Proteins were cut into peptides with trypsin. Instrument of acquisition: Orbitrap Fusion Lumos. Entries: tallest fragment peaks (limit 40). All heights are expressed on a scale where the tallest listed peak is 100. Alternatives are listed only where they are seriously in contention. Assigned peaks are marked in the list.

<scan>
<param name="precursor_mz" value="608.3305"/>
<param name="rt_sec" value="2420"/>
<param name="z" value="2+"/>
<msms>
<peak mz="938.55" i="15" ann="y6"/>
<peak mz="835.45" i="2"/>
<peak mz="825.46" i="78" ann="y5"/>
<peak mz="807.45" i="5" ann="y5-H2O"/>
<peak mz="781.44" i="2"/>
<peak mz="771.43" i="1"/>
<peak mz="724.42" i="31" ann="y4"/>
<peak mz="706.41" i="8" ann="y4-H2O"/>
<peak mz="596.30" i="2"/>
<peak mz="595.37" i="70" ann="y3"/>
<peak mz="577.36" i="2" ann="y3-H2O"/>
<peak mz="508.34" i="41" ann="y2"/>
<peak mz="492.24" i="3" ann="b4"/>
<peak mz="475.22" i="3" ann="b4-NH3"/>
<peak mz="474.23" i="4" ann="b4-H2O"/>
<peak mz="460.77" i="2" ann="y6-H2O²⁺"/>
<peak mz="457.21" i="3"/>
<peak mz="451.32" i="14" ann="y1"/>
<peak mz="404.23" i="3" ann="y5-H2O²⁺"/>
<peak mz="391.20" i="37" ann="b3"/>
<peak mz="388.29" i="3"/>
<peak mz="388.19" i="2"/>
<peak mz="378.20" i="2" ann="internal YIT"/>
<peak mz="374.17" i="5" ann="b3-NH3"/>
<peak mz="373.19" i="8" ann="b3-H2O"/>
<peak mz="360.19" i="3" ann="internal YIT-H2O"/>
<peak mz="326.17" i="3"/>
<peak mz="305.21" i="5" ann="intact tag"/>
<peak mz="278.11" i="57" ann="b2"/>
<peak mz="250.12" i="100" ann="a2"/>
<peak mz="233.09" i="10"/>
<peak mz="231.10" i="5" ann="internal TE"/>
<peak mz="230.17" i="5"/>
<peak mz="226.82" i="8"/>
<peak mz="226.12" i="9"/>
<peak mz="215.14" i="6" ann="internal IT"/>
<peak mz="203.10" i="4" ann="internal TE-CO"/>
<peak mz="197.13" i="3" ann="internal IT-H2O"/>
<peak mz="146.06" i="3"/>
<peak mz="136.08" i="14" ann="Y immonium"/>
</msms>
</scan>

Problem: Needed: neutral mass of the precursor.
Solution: 1214.646 Da; that is (m/z − 1.00728) times 2.

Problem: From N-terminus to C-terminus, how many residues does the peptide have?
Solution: It has 8 residues.

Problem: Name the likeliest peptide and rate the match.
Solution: NYITESGK[+304.2071] (99%)

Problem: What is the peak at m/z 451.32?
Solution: The peak at m/z 451.32 is y1: the last residue (K), charge 1+.

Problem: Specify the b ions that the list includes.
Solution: b2, b3 and b4.